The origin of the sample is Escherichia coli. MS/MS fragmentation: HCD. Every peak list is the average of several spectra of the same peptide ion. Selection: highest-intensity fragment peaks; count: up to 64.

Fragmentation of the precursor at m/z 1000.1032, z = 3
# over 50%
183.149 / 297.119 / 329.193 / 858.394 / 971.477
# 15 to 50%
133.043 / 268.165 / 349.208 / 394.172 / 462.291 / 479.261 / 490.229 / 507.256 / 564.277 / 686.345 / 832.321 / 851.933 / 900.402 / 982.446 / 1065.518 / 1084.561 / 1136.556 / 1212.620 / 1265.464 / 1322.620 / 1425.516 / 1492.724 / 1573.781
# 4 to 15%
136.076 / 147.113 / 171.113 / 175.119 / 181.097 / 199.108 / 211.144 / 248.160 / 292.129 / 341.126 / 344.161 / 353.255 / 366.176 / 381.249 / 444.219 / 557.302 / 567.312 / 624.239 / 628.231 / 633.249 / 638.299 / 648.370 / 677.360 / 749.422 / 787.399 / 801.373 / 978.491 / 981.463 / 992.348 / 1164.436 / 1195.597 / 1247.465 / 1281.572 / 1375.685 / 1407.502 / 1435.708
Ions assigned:
  858.394 y8
  329.193 y3
  971.477 y9
  1084.561 y10
  1212.620 y11
  1573.781 y14
  1425.516 b12
  490.229 int PTYQ
  686.345 y6
  133.043 Imm-C(cam)
  832.321 b7
  136.076 Imm-Y
  1164.436 b10
  801.373 y7
  1247.465 b11-H2O
  1375.685 y12
  292.129 int YQ
  1195.597 y11-NH3
  199.108 int PT
  557.302 y5
  181.097 int PT-H2O
  175.119 y1
  624.239 b11-H2O^2+
  171.113 int LG
  992.348 b8
  1407.502 b12-H2O
  444.219 y4
  633.249 b11^2+
  628.231 b5
  787.399 y14^2+
Sequences that fit:
1. AC[Carbamidomethyl]VHC[Carbamidomethyl]GFC[Carbamidomethyl]TATC[Carbamidomethyl]PTYQLLGDELDGPR (confidence 99%)
Monoisotopic mass: 2997.2878 Da
Explained intensity: 48%
From protein: Glycolate oxidase iron-sulfur subunit (glcF, P52074)
Position in protein: 24-49
Protein's organism: Escherichia coli
Order not fixed by the main ion series: A1-C5, G6-F7, T9-A10, P13-T14, G24-P25